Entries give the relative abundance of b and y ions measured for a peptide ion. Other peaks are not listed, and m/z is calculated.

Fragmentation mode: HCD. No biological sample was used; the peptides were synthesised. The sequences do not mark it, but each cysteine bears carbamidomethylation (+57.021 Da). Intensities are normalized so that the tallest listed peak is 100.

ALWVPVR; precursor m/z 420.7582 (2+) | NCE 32
175.119 23 y1
185.128 14 b2
274.187 2 y2
371.240 93 y3
470.309 48 y4
656.388 100 y5
769.472 2 y6

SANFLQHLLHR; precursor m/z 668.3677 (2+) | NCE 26
159.076 8 b2
175.119 52 y1
273.119 30 b3
312.178 49 y2
338.206 2 y5++
402.235 3 y6++
420.188 48 b4
425.262 55 y3
458.777 15 y7++
532.312 39 y8++
533.272 24 b5
538.346 40 y4
581.312 7 b10++
589.333 87 y9++
624.852 15 y10++
661.330 11 b6
675.405 96 y5
798.389 21 b7
803.464 100 y6
911.473 36 b8
916.548 61 y7
1024.557 34 b9
1063.616 20 y8
1161.616 27 b10
1177.659 7 y9

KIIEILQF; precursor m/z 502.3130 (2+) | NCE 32
166.086 63 y1
242.186 3 b2
294.145 13 y2
355.270 13 b3
355.744 2 b6++
407.229 4 y3
484.313 22 b4
597.397 100 b5
710.481 49 b6
838.540 14 b7

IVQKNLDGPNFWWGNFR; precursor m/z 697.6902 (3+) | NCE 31
175.119 6 y1
213.160 15 b2
322.187 3 y2
340.169 1 y5++
341.218 7 b3
433.209 2 y6++
436.230 4 y3
469.313 1 b4
493.252 56 y4
540.296 4 b10++
583.356 4 b5
612.291 3 y9++
613.830 8 b11++
679.331 100 y5
696.440 4 b6
811.467 8 b7
865.410 44 y6
875.926 3 y14++
939.955 3 y15++
1012.479 11 y7
1079.584 5 b10
1126.522 5 y8
1226.653 5 b11
1280.596 4 y10

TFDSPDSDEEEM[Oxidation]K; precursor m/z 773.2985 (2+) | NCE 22
249.123 52 b2
294.148 7 y2
364.150 37 b3
423.191 11 y3
451.182 44 b4
548.211 22 y9++
552.233 7 y4
591.727 19 y10++
649.240 19 y11++
663.262 4 b6
681.276 4 y5
722.775 7 y12++
796.303 4 y6
883.335 7 y7
998.362 7 y8
1095.415 100 y9
1182.447 33 y10
1297.474 70 y11

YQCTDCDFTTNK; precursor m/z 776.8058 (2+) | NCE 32
147.113 9 y1
261.156 25 y2
292.129 91 b2
362.203 30 y3
452.160 16 b3
463.251 36 y4
610.320 30 y5
631.245 6 y10++
695.274 3 y11++
725.346 15 y6
885.377 33 y7
943.292 2 b7
1000.404 32 y8
1101.452 41 y9
1261.482 100 y10

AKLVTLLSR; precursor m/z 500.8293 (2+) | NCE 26
175.119 2 y1
200.139 39 b2
262.151 4 y2
313.223 15 b3
370.257 2 b7++
375.235 6 y3
412.292 10 b4
465.311 15 y8++
488.319 9 y4
513.340 2 b5
589.367 46 y5
626.424 1 b6
688.435 58 y6
739.508 1 b7
801.519 100 y7

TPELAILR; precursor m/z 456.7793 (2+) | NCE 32
175.119 24 y1
199.108 47 b2
288.203 12 y2
328.150 16 b3
401.287 20 y3
406.255 75 y7++
441.234 2 b4
472.324 64 y4
512.271 1 b5
585.408 99 y5
714.451 100 y6
811.504 23 y7

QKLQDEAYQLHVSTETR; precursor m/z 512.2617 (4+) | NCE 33
175.119 11 y1
257.161 2 b2
276.167 54 y2
370.245 13 b3
405.209 11 y3
415.212 47 y7++
471.754 19 y8++
506.257 15 y4
535.783 16 y9++
593.289 100 y5
597.295 6 y15+++
613.330 10 b5
617.315 62 y10++
639.994 3 y16+++
652.833 47 y11++
692.357 91 y6
717.355 9 y12++
774.868 10 y13++
813.410 2 b7
829.416 82 y7
838.897 3 y14++
895.439 3 y15++
942.500 36 y8
1070.559 10 y9

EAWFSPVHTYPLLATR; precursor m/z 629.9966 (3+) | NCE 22
201.087 10 b2
335.716 18 y6++
347.204 4 y3
387.166 9 b3
460.288 6 y4
534.235 2 b4
536.301 6 y9++
573.372 2 y5
585.835 2 y10++
609.783 1 b10++
634.362 46 y11++
670.425 29 y6
677.878 100 y12++
751.412 86 y13++
833.488 2 y7
844.451 38 y14++
879.970 2 y15++
934.536 3 y8

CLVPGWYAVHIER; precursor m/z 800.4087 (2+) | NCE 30
175.119 8 y1
274.122 58 b2
373.190 27 b3
417.246 2 y3
537.280 2 y8++
554.305 9 y4
565.791 1 y9++
614.317 49 y10++
653.373 5 y5
663.851 9 y11++
713.353 1 b12++
724.410 8 y6
887.473 11 y7
1073.553 5 y8
1130.574 6 y9
1227.627 100 y10
1326.695 4 y11

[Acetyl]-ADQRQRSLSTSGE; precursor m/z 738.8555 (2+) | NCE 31
148.060 4 y1
205.082 6 y2
292.114 5 y3
393.162 2 y4
399.204 3 b6++
442.720 2 b7++
480.194 2 y5
499.262 2 b8++
513.242 2 b4
542.778 1 b9++
560.789 2 y10++
593.302 2 b10++
624.818 100 y11++
636.818 2 b11++
641.300 1 b5
665.329 3 b12++
682.332 2 y12++
836.411 1 y8
964.469 2 y9